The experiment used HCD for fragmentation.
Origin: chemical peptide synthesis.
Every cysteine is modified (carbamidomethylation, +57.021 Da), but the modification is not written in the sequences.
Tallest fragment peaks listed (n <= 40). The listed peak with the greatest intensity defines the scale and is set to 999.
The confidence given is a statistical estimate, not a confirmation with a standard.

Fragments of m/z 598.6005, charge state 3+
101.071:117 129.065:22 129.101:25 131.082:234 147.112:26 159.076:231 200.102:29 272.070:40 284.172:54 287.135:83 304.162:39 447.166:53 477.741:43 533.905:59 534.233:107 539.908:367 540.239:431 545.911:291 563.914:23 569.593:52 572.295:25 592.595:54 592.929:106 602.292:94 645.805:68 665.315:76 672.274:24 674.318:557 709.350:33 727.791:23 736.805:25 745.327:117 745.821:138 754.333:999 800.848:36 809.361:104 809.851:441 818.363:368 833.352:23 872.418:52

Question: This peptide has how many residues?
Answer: It has 15 residues.

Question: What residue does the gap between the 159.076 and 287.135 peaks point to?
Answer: The spacing of 128.059 matches glutamine (Q), whose residue mass is 128.059.

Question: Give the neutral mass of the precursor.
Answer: M = (m/z − 1.00728) × 3 = 1792.780 Da.

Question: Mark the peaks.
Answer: 147.112 -> y1 +K; 284.172 -> y2 +H; 572.295 -> y4 +CK; 709.350 -> y5 +H; 872.418 -> y6 +Y; 602.292 -> y9²⁺ +SMI; 645.805 -> y10²⁺ +S; 674.318 -> y11²⁺ +G; 754.333 -> y12²⁺ +C; 818.363 -> y13²⁺ +Q; 545.911 -> y13³⁺; 569.593 -> y14³⁺ +A; 159.076 -> b2 +SA; 287.135 -> b3 +Q; 447.166 -> b4 +C; 129.101 -> y1-H2O; 665.315 -> y11-H2O²⁺; 745.327 -> y12-H2O²⁺; 745.821 -> y12-NH3²⁺; 809.361 -> y13-H2O²⁺; 809.851 -> y13-NH3²⁺; 131.082 -> a2; 592.595 -> parent-H2O³⁺; 592.929 -> parent-NH3³⁺; 200.102 -> int(AQ); 101.071 -> imm(Q)

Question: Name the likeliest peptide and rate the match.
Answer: SAQCGSSMIYHCKHK - firm